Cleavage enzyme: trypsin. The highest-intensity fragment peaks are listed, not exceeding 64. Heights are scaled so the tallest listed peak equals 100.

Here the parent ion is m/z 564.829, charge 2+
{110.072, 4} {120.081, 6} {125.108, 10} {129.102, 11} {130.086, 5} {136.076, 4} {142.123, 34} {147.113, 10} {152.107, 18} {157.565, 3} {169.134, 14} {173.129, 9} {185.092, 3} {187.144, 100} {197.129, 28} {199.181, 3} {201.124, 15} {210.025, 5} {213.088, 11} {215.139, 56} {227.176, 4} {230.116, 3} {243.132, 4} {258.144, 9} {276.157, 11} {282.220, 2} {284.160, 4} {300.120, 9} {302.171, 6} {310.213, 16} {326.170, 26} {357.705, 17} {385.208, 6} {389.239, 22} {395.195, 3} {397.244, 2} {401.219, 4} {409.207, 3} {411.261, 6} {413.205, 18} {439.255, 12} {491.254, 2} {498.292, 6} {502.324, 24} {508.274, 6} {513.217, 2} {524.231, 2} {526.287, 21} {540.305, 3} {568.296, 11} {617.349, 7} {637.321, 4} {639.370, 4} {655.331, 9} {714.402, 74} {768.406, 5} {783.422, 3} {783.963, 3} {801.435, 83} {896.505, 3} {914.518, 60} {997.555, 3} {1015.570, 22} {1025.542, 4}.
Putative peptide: LTISPDLIEK
Certainty: 99%
Backbone bonds with an ion: 9 of 9
Order not shown by the fragments: none
Fragment matches:
{110.072, 4}[?] {120.081, 6}[?] {125.108, 10}[?] {129.102, 11}[y1-H2O] {130.086, 5}[y1-NH3] {136.076, 4}[?] {142.123, 34}[?] {147.113, 10}[y1] {152.107, 18}[?] {157.565, 3}[?] {169.134, 14}[?] {173.129, 9}[IS-CO internal] {185.092, 3}[SP internal] {187.144, 100}[a2] {197.129, 28}[b2-H2O] {199.181, 3}[LI-CO internal] {201.124, 15}[IS internal] {210.025, 5}[?] {213.088, 11}[PD internal] {215.139, 56}[b2] {227.176, 4}[LI internal] {230.116, 3}[?] {243.132, 4}[IE internal] {258.144, 9}[y2-H2O] {276.157, 11}[y2] {282.220, 2}[?] {284.160, 4}[TIS-H2O internal] {300.120, 9}[SPD internal] {302.171, 6}[TIS internal] {310.213, 16}[b3-H2O] {326.170, 26}[PDL internal] {357.705, 17}[y6²⁺] {385.208, 6}[?] {389.239, 22}[y3] {395.195, 3}[?] {397.244, 2}[b4-H2O] {401.219, 4}[y7²⁺] {409.207, 3}[?] {411.261, 6}[?] {413.205, 18}[ISPD internal] {439.255, 12}[PDLI internal] {491.254, 2}[?] {498.292, 6}[?] {502.324, 24}[y4] {508.274, 6}[?] {513.217, 2}[?] {524.231, 2}[?] {526.287, 21}[?] {540.305, 3}[?] {568.296, 11}[PDLIE internal] {617.349, 7}[y5] {637.321, 4}[?] {639.370, 4}[?] {655.331, 9}[?] {714.402, 74}[y6] {768.406, 5}[?] {783.422, 3}[y7-H2O] {783.963, 3}[?] {801.435, 83}[y7] {896.505, 3}[y8-H2O] {914.518, 60}[y8] {997.555, 3}[y9-H2O] {1015.570, 22}[y9] {1025.542, 4}[?].